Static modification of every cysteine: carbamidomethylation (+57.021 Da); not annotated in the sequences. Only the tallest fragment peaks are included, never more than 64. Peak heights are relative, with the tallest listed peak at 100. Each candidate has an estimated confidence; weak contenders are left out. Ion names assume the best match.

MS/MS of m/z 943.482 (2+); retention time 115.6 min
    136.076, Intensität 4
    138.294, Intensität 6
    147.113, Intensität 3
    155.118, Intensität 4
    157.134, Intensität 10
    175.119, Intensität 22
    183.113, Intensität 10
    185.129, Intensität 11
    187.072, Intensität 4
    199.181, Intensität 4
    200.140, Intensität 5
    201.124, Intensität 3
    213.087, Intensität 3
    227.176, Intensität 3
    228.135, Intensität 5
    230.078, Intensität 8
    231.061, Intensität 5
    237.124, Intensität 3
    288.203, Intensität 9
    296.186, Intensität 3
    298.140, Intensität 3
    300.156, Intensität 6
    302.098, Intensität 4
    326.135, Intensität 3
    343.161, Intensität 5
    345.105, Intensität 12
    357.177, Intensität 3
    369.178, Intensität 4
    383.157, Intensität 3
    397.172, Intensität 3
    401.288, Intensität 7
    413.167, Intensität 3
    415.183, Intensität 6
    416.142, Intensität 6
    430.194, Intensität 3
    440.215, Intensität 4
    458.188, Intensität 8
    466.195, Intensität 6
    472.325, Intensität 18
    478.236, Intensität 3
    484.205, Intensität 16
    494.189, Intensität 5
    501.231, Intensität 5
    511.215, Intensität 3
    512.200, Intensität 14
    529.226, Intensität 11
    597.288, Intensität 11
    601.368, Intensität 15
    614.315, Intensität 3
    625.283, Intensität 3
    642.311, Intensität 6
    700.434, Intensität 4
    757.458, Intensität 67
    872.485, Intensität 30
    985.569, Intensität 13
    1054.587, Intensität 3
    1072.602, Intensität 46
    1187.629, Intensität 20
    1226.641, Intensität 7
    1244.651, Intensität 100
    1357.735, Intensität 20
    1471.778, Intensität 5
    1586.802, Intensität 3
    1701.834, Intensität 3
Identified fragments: 1244.65: y12 | 757.46: y7 | 1072.60: y10 | 872.49: y8 | 175.12: y1 | 1187.63: y11 | 1357.74: y13 | 472.33: y4 | 601.37: y5 | 512.20: b5-NH3 | 985.57: y9 | 345.11: internal DDN | 185.13: b2 | 529.23: b5 | 183.11: internal SL-H2O | 157.13: a2 | 288.20: y2 | 230.08: internal DN | 458.19: internal DDNL | 1226.64: y12-H2O | 401.29: y3 | 415.18: b4 | 416.14: internal ADDN | 642.31: b6 | 300.16: b3 | 228.14: internal NL | 200.14: internal NL-CO | 231.06: internal DD | 501.23: a5 | 1471.78: y14 | 343.16: internal DNL | 187.07: internal AD | 302.10: internal ADD | 199.18: internal LI-CO | 700.43: y6 | 1586.80: y15 | 227.18: internal LI | 201.12: internal SL | 1701.83: y16 | 625.28: b6-NH3 | 397.17: b4-H2O | 511.22: b5-H2O | 1054.59: y10-H2O | 614.32: y12-NH3^2 | 357.18: internal GVEA
Matches:
  LADDNLGDSLDGVEALIR	high
Intensity explained: 86%
Cleavages seen: 16 of 17
Specificity: one end was not made by the enzyme

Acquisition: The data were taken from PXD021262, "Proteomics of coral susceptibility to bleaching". Recorded for this sample: organism: Montipora capitata; material: coral tissue and skeletal matrix. The protease here was trypsin. Instrument: Q Exactive (fragmentation by HCD).